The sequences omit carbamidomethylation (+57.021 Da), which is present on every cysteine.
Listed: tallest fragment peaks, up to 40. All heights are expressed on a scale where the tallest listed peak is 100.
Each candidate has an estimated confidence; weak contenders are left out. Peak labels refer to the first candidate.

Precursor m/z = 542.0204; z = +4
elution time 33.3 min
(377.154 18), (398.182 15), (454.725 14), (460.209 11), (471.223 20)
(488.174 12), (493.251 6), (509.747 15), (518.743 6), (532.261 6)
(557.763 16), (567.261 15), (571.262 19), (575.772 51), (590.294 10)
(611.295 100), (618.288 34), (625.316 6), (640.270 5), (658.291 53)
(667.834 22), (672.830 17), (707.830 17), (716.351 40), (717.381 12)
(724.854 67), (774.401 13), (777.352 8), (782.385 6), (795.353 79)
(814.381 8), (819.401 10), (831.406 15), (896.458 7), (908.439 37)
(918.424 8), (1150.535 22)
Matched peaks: 571.26 [y5], 658.29 [y6], 795.35 [y7], 398.18 [y7++], 908.44 [y8], 454.73 [y8++], 518.74 [y9++], 1150.54 [y10], 575.77 [y10++], 611.30 [y11++], 667.83 [y12++], 724.85 [y13++], 774.40 [y14++], 471.22 [b4], 618.29 [b5], 831.41 [b7], 640.27 [y6-H2O], 777.35 [y7-H2O], 509.75 [y9-H2O++], 567.26 [y10-NH3++], 716.35 [y13-NH3++], 814.38 [b7-NH3], 590.29 [a5], 493.25 [int NQLH]
Interpretation: IQNDFVNLANQLHSSHGDR (99%)
Modifications: none
Mass error: +5.3 ppm
Intensity explained: 82%
Neutral mass: 2164.052 Da

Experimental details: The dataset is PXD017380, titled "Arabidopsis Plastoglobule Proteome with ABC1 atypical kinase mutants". Sampled organism(s): Arabidopsis thaliana. Conditions of this sample: strain: Col-0; time: 2.5 weeks growth; medium: soil, 16 hour photoperiod. Digestion enzyme: trypsin. The mass spectrometer was Q Exactive.